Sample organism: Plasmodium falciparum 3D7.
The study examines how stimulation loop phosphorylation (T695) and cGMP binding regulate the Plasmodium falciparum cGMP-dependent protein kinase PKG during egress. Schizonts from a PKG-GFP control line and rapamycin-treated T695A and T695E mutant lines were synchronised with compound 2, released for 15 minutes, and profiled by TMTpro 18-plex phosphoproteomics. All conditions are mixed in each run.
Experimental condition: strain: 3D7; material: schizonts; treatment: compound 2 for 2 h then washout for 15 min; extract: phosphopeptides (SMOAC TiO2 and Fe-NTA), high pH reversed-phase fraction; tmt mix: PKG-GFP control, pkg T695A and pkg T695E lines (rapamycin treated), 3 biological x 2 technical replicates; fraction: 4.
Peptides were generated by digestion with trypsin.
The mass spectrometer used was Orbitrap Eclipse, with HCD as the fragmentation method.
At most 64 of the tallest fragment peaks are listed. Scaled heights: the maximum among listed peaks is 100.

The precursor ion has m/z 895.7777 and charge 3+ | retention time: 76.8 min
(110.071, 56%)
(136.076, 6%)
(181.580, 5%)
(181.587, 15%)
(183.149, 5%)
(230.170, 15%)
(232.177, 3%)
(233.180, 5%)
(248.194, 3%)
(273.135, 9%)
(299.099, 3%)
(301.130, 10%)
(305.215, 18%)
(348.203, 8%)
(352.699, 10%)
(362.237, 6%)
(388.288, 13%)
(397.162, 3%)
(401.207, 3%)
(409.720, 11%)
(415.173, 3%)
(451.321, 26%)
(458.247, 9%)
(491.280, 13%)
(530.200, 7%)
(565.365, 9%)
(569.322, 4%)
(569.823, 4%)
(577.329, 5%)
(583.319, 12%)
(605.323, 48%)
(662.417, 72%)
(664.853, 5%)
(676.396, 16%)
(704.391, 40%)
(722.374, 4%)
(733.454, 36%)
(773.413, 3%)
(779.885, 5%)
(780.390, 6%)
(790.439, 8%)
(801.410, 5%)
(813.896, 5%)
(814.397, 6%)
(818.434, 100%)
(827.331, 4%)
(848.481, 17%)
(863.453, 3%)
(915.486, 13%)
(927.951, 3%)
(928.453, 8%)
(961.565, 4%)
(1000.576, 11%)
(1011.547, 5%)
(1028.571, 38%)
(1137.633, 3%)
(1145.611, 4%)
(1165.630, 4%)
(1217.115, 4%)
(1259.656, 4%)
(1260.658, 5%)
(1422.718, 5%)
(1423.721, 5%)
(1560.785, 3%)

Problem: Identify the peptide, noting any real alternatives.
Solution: (tmtpro)-GENVNPLHYNDS(ph)IDAPNK(tmtpro)
Est. probability: 0.99
Other possibilities: none in contention

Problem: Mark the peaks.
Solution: 451.321: y1 | 565.365: y2 | 662.417: y3 | 733.454: y4 | 848.481: y5 | 961.565: y6 | 362.237: b1 | 491.280: b2 | 605.323: b3 | 704.391: b4 | 818.434: b5 | 915.486: b6 | 1028.571: b7 | 1165.630: b8 | 583.319: b8^2 | 664.853: b9^2 | 1145.611: y8-H3PO4 | 1259.656: y9-H3PO4 | 1422.718: y10-H3PO4 | 780.390: y11-H3PO4^2 | 801.410: b5-NH3 | 1011.547: b7-NH3 | 813.896: b12-H3PO4^2 | 927.951: b14-H3PO4^2 | 577.329: a3 | 676.396: a4 | 790.439: a5 | 1000.576: a7 | 1137.633: a8 | 273.135: internal-HY-CO | 301.130: internal-HY | 348.203: internal-PLH | 415.173: internal-HYN | 530.200: internal-HYND | 110.071: imm(H) | 136.076: imm(Y) | 305.215: whole tag | 814.397: b12-H3PO4^2+i | 1260.658: y9-H3PO4+i | 1423.721: y10-H3PO4+i

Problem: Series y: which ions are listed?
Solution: y1, y2, y3, y4, y5 and y6.